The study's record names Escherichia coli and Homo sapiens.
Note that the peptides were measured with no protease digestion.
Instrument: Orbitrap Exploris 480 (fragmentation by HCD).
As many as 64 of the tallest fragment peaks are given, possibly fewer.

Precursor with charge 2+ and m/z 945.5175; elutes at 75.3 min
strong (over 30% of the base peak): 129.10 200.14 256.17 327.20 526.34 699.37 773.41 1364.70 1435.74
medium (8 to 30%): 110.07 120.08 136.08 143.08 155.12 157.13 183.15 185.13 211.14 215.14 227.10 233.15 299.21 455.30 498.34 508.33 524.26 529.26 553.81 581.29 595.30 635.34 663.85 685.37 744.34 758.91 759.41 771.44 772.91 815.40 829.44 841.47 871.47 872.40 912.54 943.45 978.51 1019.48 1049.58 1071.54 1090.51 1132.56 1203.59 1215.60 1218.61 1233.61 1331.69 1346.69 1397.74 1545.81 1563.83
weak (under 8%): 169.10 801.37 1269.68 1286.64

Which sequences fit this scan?
1. AALAKAPFAAHGYGAFLTL (prob. 0.99)

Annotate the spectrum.
110.07 imm(H) | 120.08 imm(F) | 136.08 imm(Y) | 143.08 b2 | 157.13 internal AL-CO | 169.10 internal AP | 185.13 internal AL | 200.14 internal AK | 215.14 y2-H2O | 233.15 y2 | 256.17 b3 | 299.21 a4 | 327.20 b4 | 455.30 b5 | 498.34 a6 | 508.33 b6-H2O | 524.26 internal PFAAH | 526.34 b6 | 553.81 b12++ | 581.29 internal PFAAHG | 635.34 b13++ | 663.85 b14++ | 699.37 b15++ | 772.91 b16++ | 773.41 b16++ isotope | 829.44 b17++ | 912.54 b10 | 978.51 y9 | 1269.68 b13 | 1346.69 y13-H2O | 1364.70 y13 | 1397.74 b15 | 1435.74 y14 | 1545.81 y15-H2O | 1563.83 y15

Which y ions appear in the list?
y2, y9, y13, y14 and y15.

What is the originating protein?
Proteasome subunit beta type-2 (PSMB2, P49721, Homo sapiens), residues 122 to 140.

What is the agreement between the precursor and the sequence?
Using the theoretical m/z of 945.5173, one obtains an error of +0.3 ppm.

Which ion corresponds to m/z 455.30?
m/z 455.30 is due to b5, that is, the first 5 residues (AALAK), charge 1+.